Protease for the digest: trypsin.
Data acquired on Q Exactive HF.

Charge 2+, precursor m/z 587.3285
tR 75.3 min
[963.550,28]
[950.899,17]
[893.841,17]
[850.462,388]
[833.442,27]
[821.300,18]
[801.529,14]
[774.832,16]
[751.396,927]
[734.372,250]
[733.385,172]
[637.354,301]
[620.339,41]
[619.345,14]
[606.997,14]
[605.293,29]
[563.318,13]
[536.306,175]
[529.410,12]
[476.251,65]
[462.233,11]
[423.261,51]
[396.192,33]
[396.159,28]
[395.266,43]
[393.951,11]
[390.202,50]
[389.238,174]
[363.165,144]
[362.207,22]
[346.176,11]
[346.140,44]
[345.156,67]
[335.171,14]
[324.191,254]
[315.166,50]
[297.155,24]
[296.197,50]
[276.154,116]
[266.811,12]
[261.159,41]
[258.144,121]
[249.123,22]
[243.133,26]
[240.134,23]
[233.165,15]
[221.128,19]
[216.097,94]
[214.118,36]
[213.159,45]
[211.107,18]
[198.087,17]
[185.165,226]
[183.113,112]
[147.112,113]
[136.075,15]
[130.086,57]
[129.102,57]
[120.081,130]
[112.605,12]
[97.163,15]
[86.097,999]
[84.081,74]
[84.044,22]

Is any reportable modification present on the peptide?
Yes, modified as follows: cyclisation to pyroglutamate on the N-terminus.

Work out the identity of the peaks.
| m/z | ion |
|---|---|
| 147.112 | y1 |
| 276.154 | y2 |
| 389.238 | y3 |
| 536.306 | y4 |
| 637.354 | y5 |
| 751.396 | y6 |
| 850.462 | y7 |
| 963.550 | y8 |
| 211.107 | b2 |
| 324.191 | b3 |
| 423.261 | b4 |
| 129.102 | y1-H2O |
| 130.086 | y1-NH3 |
| 258.144 | y2-H2O |
| 619.345 | y5-H2O |
| 733.385 | y6-H2O |
| 734.372 | y6-NH3 |
| 833.442 | y7-NH3 |
| 620.339 | b6-H2O |
| 84.044 | a1 |
| 183.113 | a2 |
| 296.197 | a3 |
| 395.266 | a4 |
| 185.165 | internal VL-CO |
| 198.087 | internal NT-H2O |
| 213.159 | internal VL |
| 214.118 | internal VN |
| 216.097 | internal NT |
| 221.128 | internal TF-CO |
| 233.165 | internal FL-CO |
| 243.133 | internal LE |
| 249.123 | internal TF |
| 261.159 | internal FL |
| 297.155 | internal VNT-H2O |
| 315.166 | internal VNT |
| 345.156 | internal NTF-H2O |
| 362.207 | internal TFL |
| 363.165 | internal NTF |
| 390.202 | internal FLE |
| 462.233 | internal VNTF |
| 476.251 | internal NTFL |
| 84.081 | Imm-K-NH3 |
| 86.097 | Imm-L/I |
| 120.081 | Imm-F |

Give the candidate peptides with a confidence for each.
#1 (pyro)-QVLVNTFLEK (very high)

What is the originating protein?
Uncharacterized protein (A0A3Q0KHR9), residues 21 to 30.

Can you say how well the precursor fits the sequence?
Calculated m/z 587.3293 implies an error of -1.4 ppm.

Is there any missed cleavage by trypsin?
None present.

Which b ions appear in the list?
b2, b3 and b4.